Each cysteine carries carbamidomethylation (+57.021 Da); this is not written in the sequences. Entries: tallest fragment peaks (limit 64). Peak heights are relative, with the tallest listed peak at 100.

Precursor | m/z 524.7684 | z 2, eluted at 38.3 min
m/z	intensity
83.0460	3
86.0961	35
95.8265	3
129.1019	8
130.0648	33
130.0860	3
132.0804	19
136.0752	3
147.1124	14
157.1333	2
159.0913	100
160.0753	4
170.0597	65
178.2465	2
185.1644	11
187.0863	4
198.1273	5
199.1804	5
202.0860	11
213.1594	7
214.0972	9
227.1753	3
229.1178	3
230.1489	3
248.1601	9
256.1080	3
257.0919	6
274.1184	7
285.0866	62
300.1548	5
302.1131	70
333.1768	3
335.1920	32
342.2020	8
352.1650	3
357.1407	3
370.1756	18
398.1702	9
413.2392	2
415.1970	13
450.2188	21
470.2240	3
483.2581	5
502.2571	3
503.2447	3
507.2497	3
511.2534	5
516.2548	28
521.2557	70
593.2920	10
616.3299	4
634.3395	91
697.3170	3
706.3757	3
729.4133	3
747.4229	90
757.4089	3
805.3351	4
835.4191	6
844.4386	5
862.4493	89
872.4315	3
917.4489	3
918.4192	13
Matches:
1. WDIIADSTK | 0.99
PTMs: none | Molecular formula: C47H73N11O16 | Calculated monoisotopic mass: 1047.5237 Da | Precursor error: -1.4 ppm | Intensity explained: 67% | Bond coverage: 8 of 8 | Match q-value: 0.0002 | Observed mass: 1047.522 Da
Explained peaks:
147.1124	y1
248.1601	y2
335.1920	y3
450.2188	y4
521.2557	y5
634.3395	y6
747.4229	y7
862.4493	y8
302.1131	b2
415.1970	b3
129.1019	y1-H2O
130.0860	y1-NH3
230.1489	y2-H2O
503.2447	y5-H2O
616.3299	y6-H2O
729.4133	y7-H2O
844.4386	y8-H2O
274.1184	a2
516.2548	precursor-NH3^2+
199.1804	internal II-CO
227.1753	internal II
229.1178	internal DI
300.1548	internal IAD
342.2020	internal DII
413.2392	internal DIIA
86.0961	immonium L/I
159.0913	immonium W

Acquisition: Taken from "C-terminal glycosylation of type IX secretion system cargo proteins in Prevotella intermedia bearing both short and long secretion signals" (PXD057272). Biological source: Prevotella intermedia ATCC 25611 = DSM 20706. Peptides were produced with trypsin as the protease. These are HCD spectra acquired on Orbitrap Fusion Lumos.